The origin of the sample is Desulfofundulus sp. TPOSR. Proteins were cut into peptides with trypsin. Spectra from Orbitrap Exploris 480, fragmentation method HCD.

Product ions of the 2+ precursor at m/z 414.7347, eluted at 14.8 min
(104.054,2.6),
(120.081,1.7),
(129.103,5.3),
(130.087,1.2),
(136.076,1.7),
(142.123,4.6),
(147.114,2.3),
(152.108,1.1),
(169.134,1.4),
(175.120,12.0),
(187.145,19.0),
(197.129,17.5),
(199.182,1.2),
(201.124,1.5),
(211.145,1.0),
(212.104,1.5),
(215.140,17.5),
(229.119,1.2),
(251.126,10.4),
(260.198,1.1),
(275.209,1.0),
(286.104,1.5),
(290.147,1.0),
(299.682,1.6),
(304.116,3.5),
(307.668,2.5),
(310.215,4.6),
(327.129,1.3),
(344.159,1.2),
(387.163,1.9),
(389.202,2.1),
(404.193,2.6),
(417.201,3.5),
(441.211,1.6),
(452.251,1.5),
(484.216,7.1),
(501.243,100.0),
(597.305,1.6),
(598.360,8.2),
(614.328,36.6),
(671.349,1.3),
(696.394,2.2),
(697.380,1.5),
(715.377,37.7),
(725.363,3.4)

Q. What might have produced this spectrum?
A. ITIPNDR (secure, 99%)

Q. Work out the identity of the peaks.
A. y1 (175.120), a2 (187.145), b2-H2O (197.129), internal IP (211.145), internal PN (212.104), b2 (215.140), y4++ (251.126), y2 (290.147), y5++ (307.668), b3-H2O (310.215), internal PND (327.129), y3-NH3 (387.163), y3 (404.193), y4-NH3 (484.216), y4 (501.243), y5-NH3 (597.305), y5 (614.328), y6 (715.377)